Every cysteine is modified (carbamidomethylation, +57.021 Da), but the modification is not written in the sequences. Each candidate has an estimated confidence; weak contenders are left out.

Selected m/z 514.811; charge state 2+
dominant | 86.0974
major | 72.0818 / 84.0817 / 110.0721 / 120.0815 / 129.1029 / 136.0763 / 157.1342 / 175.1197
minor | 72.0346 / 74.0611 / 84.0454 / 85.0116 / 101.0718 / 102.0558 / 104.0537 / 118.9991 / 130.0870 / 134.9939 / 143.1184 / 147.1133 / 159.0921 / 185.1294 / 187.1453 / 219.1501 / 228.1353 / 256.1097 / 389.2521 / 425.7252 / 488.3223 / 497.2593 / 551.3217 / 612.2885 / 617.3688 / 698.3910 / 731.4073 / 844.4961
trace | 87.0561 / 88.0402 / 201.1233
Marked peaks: y1 = 175.1197, y3 = 389.2521, y4 = 488.3223, y5 = 617.3688, y6 = 731.4073, y7 = 844.4961, b2 = 185.1294, a2 = 157.1342, IN internal = 228.1353, imm. V = 72.0818, imm. T = 74.0611, imm. E-H2O = 84.0454, imm. L/I = 86.0974, imm. N = 87.0561, imm. E = 102.0558
Suggested sequence: AIINEVITR
Estimated probability: 0.99
PTMs: none | Protein: Uncharacterized protein (kustc0630, Q1PVX0) | Location: 59-67 | Organism: Kuenenia stuttgartiensis | Observed mass: 1027.607 Da | Order not fixed by the main ion series: A1-I2, I7-T8

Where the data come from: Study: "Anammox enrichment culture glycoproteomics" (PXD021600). Species in the dataset: Candidatus Kuenenia stuttgartensis and Candidatus Brocadia sapporoensis. Recorded for this sample: material: enrichment culture biomass. The protein sample was treated with trypsin for digestion. The instrument in this experiment was Q Exactive; ions were fragmented by HCD.